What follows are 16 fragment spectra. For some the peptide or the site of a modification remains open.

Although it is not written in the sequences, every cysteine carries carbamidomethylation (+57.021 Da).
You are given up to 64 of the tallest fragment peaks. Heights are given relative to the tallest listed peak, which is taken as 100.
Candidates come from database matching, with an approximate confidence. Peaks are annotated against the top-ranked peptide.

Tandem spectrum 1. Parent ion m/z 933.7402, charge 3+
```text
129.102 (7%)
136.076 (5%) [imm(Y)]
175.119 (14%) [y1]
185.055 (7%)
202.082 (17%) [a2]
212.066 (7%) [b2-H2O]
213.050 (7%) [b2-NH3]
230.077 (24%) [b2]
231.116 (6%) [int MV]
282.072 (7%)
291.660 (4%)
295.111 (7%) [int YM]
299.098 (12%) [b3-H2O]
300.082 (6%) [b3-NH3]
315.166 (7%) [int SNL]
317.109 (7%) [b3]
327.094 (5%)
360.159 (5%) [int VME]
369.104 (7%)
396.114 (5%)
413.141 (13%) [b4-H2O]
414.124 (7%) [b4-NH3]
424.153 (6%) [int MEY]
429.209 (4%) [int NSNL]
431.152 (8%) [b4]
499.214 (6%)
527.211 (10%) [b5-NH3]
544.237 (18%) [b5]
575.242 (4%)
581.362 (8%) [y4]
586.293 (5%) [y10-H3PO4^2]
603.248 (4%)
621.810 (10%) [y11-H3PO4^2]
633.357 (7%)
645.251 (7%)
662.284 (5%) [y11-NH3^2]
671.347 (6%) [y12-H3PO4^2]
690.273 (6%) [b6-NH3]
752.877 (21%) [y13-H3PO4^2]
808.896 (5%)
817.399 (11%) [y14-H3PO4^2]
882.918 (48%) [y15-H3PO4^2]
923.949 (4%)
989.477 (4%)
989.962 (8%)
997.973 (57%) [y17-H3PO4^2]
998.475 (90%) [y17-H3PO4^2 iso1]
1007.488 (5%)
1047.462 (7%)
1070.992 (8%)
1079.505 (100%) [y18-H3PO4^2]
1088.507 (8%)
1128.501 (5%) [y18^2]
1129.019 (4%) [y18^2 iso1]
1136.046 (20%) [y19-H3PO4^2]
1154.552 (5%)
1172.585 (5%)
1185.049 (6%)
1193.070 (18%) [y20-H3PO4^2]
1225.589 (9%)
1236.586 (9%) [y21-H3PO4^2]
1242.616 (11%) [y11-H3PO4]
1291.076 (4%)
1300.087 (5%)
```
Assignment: DNSNLYMVMEYVAGGEMFS[+79.9663]HLRR
ID confidence: 99%
Elemental formula: C117H180N33O39PS3; Precursor error: -1.0 ppm; Precursor neutral mass: 2798.199 Da; Order not shown by the fragments: D1-N2, Y6-S19, H20-R22

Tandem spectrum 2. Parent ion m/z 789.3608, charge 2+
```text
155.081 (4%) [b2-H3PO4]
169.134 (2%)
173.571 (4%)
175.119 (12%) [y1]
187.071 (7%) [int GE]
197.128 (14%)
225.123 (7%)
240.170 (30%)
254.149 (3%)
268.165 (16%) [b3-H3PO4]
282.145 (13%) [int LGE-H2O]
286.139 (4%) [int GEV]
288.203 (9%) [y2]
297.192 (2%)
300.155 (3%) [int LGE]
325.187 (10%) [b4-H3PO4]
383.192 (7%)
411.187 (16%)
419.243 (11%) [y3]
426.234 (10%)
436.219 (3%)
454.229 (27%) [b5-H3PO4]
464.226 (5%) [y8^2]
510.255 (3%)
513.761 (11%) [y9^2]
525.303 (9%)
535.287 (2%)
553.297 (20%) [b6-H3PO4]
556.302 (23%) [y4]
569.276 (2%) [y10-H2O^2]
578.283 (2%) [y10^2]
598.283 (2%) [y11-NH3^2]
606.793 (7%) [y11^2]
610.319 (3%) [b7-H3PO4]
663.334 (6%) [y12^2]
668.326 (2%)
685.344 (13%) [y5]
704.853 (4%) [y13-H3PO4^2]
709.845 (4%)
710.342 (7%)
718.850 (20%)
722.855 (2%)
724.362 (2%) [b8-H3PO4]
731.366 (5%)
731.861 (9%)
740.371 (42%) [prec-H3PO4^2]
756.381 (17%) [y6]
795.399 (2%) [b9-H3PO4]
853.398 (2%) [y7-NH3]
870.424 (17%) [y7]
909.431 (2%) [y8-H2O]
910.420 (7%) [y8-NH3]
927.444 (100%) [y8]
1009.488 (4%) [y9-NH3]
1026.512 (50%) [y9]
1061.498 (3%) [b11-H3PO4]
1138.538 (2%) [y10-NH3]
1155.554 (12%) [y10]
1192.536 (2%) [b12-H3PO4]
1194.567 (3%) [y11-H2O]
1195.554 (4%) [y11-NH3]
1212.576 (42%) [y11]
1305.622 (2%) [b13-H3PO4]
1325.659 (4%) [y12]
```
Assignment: AT[+79.9663]LGEVGNAEHMLR
ID confidence: 99%
Elemental formula: C62H105N20O24PS; Precursor error: +0.1 ppm; Precursor neutral mass: 1576.707 Da; Order not shown by the fragments: A1-T2

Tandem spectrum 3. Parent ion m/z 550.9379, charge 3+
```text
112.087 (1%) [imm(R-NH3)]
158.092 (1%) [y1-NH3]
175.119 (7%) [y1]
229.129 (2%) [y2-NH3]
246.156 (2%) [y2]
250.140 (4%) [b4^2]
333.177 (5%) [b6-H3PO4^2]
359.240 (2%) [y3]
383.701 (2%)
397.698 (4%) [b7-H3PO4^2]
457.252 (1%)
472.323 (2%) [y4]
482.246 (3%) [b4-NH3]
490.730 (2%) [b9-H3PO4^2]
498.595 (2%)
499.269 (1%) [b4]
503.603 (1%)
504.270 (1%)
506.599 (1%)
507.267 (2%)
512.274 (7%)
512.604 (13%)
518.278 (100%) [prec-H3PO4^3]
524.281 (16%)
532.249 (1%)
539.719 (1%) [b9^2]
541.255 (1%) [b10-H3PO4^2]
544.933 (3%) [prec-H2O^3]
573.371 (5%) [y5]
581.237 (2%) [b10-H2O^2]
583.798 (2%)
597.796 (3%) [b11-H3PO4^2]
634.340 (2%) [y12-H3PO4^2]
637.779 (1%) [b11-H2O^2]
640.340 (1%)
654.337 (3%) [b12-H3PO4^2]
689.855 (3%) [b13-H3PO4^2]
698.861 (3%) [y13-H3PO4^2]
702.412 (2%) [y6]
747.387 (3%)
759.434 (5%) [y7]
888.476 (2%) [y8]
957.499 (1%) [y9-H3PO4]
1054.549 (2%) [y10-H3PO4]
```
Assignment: REGRPS[+79.9663]EGETLIAR
ID confidence: 99%
Elemental formula: C64H112N23O26P; Precursor error: +1.9 ppm; Precursor neutral mass: 1649.792 Da; Order not shown by the fragments: R1-R4, P5-S6

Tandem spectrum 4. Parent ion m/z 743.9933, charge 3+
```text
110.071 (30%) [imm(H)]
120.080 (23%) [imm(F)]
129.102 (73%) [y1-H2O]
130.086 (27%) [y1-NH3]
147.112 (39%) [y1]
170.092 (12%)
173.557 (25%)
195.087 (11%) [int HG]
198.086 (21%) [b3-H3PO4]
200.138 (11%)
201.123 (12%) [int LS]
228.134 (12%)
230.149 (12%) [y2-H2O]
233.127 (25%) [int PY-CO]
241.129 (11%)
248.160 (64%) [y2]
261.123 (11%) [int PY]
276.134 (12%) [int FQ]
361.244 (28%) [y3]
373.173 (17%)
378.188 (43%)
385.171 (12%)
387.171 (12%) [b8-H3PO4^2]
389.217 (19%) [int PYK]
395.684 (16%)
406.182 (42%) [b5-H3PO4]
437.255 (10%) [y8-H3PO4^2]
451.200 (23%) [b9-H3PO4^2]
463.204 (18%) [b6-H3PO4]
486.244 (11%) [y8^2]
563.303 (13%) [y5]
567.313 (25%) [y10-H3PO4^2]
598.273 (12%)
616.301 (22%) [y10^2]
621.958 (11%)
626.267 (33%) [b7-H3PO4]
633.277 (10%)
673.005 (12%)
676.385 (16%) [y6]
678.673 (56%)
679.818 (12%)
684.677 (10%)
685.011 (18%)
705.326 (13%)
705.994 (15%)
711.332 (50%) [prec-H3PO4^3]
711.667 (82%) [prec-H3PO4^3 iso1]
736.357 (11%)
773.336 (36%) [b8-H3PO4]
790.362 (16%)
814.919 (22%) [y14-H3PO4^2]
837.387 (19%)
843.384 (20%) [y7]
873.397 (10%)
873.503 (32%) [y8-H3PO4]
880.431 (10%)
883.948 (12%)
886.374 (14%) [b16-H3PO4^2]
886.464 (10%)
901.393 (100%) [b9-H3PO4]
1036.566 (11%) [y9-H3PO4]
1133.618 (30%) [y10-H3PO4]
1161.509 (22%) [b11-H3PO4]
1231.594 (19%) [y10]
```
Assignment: GS[+79.9663]AAHGYFQPYKS[+79.9663]LSDITK
ID confidence: 98%
Elemental formula: C94H142N24O35P2; Precursor error: +1.6 ppm; Precursor neutral mass: 2228.958 Da; Order not shown by the fragments: G1-Q9, P10-Y11, S15-D16

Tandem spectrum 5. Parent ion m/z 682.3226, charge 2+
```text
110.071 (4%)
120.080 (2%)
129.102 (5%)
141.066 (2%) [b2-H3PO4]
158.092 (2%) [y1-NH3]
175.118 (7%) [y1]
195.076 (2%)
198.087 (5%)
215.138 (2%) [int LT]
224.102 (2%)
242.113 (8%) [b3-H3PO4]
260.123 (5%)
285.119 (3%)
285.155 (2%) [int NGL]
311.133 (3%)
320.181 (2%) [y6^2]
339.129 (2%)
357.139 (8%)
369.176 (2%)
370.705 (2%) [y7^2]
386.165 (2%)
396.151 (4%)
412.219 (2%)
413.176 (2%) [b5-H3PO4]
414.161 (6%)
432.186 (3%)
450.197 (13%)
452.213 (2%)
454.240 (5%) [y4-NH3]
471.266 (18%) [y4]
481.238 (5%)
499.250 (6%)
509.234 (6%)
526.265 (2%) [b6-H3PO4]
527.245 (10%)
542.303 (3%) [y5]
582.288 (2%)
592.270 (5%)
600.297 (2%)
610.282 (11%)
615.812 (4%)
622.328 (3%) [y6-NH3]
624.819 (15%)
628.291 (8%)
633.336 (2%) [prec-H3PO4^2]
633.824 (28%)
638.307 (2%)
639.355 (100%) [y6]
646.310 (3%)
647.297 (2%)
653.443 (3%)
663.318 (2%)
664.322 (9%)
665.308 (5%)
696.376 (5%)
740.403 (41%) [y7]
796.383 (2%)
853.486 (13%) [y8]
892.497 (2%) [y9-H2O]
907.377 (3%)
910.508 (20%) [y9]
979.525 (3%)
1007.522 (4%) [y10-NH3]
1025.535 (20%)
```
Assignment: S[+79.9663]ATNGLTPAPQAR
ID confidence: 75%
Also possible: SAT[+79.9663]NGLTPAPQAR (confidence 20%)
Precursor neutral mass: 1362.631 Da

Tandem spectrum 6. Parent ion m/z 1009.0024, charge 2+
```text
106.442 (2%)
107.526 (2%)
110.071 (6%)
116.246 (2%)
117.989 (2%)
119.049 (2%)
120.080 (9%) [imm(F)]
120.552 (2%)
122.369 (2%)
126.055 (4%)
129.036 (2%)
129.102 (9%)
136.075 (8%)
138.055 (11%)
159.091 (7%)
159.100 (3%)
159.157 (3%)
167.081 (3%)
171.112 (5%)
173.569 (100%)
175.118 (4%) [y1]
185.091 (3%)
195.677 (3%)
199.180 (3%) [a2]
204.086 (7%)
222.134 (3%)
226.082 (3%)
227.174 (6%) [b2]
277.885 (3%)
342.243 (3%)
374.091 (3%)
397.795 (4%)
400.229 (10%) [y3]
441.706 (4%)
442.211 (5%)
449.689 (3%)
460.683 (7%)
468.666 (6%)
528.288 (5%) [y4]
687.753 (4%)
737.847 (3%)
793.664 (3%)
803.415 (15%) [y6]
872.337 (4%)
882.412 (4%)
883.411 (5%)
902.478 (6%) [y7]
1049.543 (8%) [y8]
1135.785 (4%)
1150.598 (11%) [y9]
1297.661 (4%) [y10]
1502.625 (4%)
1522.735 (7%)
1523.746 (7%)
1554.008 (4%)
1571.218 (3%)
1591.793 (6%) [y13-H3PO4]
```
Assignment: LLTPS[+79.9663]QFTFVFQQPQR
ID confidence: 55%
Also possible: LLT[+79.9663]PSQFTFVFQQPQR (confidence 45%)
Precursor neutral mass: 2015.990 Da

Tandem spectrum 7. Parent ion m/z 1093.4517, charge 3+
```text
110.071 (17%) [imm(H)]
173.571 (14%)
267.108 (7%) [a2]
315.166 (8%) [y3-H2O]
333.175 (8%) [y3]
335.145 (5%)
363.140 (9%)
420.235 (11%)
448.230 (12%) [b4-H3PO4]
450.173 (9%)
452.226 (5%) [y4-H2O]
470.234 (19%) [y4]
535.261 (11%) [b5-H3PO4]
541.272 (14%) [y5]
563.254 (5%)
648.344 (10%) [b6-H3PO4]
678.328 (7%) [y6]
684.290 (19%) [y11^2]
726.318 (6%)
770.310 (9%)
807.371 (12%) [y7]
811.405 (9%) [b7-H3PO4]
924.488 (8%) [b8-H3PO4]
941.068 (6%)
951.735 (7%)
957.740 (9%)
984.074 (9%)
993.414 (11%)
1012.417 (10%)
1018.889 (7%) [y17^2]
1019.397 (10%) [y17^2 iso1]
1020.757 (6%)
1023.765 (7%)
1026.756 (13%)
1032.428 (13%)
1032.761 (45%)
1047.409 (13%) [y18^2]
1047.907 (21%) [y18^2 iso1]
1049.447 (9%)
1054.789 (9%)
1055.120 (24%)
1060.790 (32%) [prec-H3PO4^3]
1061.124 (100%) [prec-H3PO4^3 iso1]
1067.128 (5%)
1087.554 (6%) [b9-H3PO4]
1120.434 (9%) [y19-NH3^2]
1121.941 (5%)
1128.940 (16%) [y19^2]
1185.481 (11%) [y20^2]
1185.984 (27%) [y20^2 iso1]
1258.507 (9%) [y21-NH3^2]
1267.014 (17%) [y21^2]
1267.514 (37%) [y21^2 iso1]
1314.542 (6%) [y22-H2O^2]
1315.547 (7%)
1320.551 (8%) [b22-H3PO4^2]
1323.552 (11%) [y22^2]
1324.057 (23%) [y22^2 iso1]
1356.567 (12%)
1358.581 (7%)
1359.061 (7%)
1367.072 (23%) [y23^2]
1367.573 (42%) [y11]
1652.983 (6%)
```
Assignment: LT[+79.9663]NHSLYLYGHCAEGDCREDEHAHEGK
ID confidence: 95%
Elemental formula: C133H197N42O50PS2; Precursor error: -0.3 ppm; Precursor neutral mass: 3277.333 Da; Order not shown by the fragments: L1-H4, H11-D16, C17-D20, E25-K27

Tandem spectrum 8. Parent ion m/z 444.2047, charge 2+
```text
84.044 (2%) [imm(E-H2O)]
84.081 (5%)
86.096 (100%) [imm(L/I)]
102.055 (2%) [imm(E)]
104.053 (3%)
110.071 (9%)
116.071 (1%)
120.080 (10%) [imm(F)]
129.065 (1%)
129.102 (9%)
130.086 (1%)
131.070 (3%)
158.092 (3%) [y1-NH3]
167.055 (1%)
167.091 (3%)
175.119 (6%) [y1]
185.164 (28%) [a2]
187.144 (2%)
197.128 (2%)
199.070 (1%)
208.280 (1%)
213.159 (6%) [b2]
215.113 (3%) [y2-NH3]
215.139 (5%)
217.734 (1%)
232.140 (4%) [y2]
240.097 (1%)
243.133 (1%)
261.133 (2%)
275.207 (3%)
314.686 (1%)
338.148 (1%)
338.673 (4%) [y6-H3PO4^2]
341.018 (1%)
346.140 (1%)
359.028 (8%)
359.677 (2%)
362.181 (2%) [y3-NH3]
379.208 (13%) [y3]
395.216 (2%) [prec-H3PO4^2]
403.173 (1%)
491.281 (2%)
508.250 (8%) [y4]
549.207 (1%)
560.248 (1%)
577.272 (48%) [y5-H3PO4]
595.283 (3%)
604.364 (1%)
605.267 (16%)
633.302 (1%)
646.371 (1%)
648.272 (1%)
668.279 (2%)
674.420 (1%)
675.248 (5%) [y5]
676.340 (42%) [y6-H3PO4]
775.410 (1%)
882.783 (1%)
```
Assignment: IVS[+79.9663]EFGR
ID confidence: 99%
Elemental formula: C36H59N10O14P; Precursor error: -0.2 ppm; Precursor neutral mass: 886.395 Da; Order not shown by the fragments: I1-V2

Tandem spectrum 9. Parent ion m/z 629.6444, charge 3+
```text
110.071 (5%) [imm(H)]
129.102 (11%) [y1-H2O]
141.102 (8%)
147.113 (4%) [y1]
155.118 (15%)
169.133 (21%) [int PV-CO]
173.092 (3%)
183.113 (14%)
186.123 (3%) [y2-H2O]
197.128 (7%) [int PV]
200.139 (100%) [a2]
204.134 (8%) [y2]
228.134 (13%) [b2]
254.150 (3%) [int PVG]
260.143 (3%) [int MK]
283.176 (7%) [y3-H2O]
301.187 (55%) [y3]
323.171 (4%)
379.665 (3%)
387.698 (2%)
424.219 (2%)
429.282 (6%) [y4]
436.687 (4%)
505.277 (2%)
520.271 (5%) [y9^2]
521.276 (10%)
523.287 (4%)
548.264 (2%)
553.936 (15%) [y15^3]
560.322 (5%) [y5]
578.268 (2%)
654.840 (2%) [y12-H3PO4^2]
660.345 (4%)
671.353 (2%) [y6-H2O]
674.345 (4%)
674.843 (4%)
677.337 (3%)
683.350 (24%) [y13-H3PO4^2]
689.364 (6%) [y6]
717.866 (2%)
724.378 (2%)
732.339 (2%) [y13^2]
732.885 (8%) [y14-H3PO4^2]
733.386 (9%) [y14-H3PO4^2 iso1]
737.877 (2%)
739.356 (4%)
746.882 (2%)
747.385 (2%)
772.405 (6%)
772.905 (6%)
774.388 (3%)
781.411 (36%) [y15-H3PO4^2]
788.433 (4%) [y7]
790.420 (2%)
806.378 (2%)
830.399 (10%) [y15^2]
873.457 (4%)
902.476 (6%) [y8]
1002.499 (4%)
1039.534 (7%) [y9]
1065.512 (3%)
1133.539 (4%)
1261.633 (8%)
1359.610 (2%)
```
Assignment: NIPVGS[+79.9663]TVHNVEMKPGK
ID confidence: 80%
Also possible: NIPVGST[+79.9663]VHNVEMKPGK (confidence 20%)
Precursor neutral mass: 1885.911 Da

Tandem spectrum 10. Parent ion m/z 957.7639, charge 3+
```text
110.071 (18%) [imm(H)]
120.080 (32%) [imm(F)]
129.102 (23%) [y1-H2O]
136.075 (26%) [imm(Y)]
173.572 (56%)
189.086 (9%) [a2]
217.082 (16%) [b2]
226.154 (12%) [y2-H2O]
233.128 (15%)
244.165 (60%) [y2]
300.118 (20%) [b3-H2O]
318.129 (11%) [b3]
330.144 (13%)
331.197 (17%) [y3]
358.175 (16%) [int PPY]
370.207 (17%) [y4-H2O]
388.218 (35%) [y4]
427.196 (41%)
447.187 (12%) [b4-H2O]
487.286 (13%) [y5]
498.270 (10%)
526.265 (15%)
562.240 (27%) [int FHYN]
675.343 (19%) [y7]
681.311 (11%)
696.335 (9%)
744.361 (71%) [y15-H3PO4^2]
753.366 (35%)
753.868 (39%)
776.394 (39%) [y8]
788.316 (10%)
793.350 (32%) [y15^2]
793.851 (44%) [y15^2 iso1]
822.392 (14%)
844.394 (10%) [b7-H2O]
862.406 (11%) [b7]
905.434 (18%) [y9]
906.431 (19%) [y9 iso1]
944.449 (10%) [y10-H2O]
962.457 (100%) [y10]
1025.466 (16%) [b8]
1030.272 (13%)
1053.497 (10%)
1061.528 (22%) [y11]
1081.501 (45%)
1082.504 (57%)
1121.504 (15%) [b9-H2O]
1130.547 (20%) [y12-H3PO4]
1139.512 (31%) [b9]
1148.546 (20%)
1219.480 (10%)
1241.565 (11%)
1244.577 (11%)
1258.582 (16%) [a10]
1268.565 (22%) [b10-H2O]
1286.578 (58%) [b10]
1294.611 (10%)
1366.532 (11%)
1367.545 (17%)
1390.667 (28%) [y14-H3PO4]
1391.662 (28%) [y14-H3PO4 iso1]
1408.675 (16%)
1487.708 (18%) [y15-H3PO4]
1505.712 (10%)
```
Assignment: TDTFLFHYNFPPYS[+79.9663]VGETGMVGSPK
ID confidence: 99%
Elemental formula: C130H184N29O41PS; Precursor error: +1.2 ppm; Precursor neutral mass: 2870.270 Da; Order not shown by the fragments: T1-D2, F4-H7, P11-S14, G19-M20, P24-K25

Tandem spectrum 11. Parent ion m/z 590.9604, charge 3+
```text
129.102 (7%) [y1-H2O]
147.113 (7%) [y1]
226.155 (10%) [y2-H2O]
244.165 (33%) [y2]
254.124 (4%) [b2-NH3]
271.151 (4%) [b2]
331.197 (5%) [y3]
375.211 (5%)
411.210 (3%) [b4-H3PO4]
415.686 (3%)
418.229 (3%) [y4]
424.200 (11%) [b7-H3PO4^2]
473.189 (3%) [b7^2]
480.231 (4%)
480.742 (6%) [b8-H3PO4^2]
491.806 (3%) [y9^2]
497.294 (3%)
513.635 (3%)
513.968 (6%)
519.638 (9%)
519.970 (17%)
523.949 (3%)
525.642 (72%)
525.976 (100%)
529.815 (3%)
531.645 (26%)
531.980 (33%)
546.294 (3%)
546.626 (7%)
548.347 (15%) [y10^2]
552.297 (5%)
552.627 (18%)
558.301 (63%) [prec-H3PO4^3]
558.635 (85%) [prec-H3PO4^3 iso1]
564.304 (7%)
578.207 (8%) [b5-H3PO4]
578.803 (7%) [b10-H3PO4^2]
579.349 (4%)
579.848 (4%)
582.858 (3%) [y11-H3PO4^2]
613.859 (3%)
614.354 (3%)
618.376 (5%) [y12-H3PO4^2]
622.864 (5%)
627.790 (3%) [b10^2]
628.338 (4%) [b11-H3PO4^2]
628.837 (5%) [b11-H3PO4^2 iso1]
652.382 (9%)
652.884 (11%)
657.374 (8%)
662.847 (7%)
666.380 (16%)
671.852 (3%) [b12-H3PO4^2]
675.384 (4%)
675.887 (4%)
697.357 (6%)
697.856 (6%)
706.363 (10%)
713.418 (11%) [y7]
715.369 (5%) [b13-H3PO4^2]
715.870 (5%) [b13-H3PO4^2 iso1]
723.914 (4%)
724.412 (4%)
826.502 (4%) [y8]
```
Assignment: NRS[+79.9663]AS[+79.9663]IRIPVVSSPK
ID confidence: 99%
Elemental formula: C69H125N23O27P2; Precursor error: +0.2 ppm; Precursor neutral mass: 1769.859 Da; Order not shown by the fragments: N1-R2, S3-S5, P9-V10

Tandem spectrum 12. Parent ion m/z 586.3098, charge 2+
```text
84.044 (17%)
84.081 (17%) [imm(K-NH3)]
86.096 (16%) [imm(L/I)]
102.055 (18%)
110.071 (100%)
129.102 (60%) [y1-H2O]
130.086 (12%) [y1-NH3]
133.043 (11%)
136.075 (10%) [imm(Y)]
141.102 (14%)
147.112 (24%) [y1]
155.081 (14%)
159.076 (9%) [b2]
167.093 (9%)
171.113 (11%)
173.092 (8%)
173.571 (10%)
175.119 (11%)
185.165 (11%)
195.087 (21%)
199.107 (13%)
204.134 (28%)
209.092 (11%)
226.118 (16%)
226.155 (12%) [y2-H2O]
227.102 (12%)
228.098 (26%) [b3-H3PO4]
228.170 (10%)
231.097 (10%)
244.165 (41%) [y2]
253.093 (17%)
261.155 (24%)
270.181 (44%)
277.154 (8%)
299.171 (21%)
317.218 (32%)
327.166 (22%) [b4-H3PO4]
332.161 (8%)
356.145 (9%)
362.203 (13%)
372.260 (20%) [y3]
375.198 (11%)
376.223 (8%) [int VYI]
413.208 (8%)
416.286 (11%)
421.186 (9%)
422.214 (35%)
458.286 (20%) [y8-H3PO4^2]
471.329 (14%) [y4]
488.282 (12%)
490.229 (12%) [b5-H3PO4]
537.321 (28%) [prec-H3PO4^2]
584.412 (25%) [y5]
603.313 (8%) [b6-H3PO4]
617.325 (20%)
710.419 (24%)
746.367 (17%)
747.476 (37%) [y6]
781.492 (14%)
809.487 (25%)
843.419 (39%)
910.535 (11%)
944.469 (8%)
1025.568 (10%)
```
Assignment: TGS[+79.9663]VYIVKPK
ID confidence: 98%
Elemental formula: C51H87N12O17P; Precursor error: +0.1 ppm; Precursor neutral mass: 1170.605 Da; Order not shown by the fragments: T1-G2, S3-V4

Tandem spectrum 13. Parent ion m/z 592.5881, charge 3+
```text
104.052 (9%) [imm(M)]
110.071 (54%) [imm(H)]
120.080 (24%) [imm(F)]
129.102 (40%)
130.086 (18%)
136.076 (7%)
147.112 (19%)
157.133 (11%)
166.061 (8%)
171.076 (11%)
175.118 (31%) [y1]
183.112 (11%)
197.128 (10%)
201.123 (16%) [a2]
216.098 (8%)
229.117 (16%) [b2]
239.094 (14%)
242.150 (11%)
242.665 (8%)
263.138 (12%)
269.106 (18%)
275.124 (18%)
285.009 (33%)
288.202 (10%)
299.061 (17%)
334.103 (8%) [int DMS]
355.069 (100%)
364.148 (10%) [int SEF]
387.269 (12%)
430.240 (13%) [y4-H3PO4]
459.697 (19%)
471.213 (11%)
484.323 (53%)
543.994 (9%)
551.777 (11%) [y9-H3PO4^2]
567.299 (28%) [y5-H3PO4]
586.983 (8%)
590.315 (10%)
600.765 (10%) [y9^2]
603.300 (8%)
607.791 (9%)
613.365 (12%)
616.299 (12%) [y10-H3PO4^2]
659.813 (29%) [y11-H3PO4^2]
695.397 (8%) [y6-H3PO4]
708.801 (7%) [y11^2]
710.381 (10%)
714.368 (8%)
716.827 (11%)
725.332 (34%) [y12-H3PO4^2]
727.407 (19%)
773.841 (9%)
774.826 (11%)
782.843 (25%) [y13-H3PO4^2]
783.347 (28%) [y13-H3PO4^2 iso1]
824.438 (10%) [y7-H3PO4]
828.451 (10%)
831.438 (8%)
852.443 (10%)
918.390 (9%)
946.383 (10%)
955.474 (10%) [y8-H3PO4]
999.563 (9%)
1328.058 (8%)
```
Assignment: IDMSEFMEKHS[+79.9663]VSR
ID confidence: 70%
Also possible: IDMSEFMEKHSVS[+79.9663]R (confidence 30%)
Precursor neutral mass: 1774.742 Da

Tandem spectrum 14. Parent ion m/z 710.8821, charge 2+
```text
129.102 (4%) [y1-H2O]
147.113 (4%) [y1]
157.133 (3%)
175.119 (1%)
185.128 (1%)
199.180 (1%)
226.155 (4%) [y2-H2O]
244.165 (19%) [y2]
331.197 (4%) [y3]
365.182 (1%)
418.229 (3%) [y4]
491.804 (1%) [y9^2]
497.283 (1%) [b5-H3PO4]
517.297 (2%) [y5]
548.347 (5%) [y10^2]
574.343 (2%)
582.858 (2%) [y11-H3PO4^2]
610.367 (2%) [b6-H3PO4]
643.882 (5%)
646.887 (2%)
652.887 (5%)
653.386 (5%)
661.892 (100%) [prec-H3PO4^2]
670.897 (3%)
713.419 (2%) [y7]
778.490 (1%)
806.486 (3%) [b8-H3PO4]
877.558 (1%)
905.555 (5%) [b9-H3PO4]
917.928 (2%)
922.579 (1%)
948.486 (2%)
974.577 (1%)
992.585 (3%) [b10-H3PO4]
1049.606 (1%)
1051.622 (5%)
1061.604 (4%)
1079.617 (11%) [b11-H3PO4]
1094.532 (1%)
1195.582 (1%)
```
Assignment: SAS[+79.9663]IRIPVVSSPK
ID confidence: 80%
Also possible: S[+79.9663]ASIRIPVVSSPK (confidence 15%)
Precursor neutral mass: 1419.750 Da

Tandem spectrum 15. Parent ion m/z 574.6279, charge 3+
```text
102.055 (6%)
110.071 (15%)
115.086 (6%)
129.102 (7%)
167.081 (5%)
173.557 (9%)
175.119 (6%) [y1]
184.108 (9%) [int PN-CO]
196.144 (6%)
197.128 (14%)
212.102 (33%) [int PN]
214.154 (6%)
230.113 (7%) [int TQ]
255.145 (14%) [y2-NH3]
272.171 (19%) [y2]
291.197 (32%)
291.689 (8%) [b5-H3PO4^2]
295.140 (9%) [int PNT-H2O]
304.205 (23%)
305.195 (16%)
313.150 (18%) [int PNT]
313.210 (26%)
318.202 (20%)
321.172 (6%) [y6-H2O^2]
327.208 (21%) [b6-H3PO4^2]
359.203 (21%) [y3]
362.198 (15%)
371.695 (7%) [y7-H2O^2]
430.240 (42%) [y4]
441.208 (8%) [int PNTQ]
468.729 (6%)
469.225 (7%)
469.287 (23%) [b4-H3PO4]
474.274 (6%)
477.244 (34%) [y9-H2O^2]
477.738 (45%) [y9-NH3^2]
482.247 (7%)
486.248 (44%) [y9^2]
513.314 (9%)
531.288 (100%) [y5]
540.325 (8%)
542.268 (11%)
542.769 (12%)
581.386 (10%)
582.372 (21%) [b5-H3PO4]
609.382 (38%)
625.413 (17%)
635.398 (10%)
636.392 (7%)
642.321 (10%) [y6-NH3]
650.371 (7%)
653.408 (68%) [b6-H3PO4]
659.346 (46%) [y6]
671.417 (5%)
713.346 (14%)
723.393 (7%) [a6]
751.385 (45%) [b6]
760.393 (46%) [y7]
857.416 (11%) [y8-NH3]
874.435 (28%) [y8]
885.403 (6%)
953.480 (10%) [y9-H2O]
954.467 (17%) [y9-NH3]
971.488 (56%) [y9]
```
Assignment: RKT[+79.9663]TLAPNTQTASPR
ID confidence: 50%
Also possible: RKTT[+79.9663]LAPNTQTASPR (confidence 50%)
Precursor neutral mass: 1720.862 Da

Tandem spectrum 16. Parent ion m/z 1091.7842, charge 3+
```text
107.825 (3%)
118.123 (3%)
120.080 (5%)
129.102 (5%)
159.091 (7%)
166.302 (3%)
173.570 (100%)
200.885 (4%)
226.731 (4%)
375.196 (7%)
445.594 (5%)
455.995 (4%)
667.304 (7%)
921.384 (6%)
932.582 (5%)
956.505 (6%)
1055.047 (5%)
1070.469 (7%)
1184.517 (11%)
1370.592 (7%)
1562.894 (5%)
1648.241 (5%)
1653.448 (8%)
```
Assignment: none found
Precursor neutral mass: 3272.331 Da

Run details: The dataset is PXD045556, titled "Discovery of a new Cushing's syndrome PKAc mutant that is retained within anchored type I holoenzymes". Organisms in this study: Escherichia coli and Homo sapiens. Purified recombinant PKAc was reduced, alkylated and digested with trypsin (or elastase), then cleaned up on SCX stage tips. Nano-LC on an Easy-Spray C18 column, 60-min gradient, Orbitrap Fusion with HCD data-dependent MS/MS.